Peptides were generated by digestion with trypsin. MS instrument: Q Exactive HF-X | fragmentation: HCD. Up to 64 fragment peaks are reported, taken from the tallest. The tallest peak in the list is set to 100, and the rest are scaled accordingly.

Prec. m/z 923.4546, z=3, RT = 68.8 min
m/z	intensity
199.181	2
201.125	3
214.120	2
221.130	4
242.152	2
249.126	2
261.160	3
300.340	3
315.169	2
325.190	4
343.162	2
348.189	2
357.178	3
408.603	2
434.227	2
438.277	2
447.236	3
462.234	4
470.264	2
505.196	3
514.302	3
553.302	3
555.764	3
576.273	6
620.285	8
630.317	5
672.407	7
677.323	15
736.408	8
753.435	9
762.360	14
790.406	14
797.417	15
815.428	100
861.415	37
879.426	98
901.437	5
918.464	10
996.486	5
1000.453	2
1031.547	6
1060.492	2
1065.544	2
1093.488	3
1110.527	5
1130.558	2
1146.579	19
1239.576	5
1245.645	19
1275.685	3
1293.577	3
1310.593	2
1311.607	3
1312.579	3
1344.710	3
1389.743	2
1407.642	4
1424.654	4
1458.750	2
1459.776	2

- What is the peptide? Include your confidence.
  LPNLDNTNNNEANVVDIQLTNNSNK, 99%

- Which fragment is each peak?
    261.160 y2
  348.189 y3
  462.234 y4
  576.273 y5
  677.323 y6
  790.406 y7
  918.464 y8
  1031.547 y9
  1146.579 y10
  1245.645 y11
  1344.710 y12
  1458.750 y13
  325.190 b3
  438.277 b4
  553.302 b5
  996.486 b9
  1110.527 b10
  1239.576 b11
  1310.593 b12
  1424.654 b13
  901.437 y8-NH3
  1093.488 b10-NH3
  1293.577 b12-NH3
  343.162 internal NLD
  357.178 internal DIQ
  470.264 internal DIQL
  1311.607 b12 isotope

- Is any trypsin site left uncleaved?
  No site was missed.

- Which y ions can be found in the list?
  y2, y3, y4, y5, y6, y7, y8, y9, y10, y11, y12 and y13.